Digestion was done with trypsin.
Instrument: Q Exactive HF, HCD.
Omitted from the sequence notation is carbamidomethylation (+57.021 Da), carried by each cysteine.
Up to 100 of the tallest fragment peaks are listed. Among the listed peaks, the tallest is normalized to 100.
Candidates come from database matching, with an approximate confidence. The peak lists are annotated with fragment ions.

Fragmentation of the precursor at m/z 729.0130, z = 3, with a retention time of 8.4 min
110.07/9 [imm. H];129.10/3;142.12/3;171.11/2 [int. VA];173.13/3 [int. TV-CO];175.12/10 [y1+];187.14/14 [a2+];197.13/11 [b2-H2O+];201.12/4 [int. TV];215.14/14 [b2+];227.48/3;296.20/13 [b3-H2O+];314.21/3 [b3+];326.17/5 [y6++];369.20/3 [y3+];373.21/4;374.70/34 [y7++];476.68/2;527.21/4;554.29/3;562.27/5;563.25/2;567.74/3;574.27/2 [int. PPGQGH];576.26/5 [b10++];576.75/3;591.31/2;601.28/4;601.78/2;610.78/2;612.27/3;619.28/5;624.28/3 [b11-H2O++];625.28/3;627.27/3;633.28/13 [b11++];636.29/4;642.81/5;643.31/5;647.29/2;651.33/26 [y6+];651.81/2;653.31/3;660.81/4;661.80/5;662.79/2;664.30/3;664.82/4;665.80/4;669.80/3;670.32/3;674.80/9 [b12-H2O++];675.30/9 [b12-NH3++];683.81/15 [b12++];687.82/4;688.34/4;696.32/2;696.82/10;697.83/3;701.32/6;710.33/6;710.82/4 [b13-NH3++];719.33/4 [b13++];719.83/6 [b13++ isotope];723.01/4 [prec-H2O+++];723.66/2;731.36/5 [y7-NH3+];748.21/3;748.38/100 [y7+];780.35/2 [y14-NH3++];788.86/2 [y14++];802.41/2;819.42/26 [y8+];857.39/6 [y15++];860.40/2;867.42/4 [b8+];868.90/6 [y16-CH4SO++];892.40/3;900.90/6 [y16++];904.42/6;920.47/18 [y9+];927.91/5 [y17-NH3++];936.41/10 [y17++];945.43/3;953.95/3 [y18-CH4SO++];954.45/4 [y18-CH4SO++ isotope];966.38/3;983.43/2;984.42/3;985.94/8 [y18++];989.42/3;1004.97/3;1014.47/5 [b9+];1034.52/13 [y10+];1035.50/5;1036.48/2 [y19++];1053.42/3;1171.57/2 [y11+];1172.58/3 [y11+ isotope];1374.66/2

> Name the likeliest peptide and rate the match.
* LTVASHEEM(ox)HNTAPPGQGHR	99%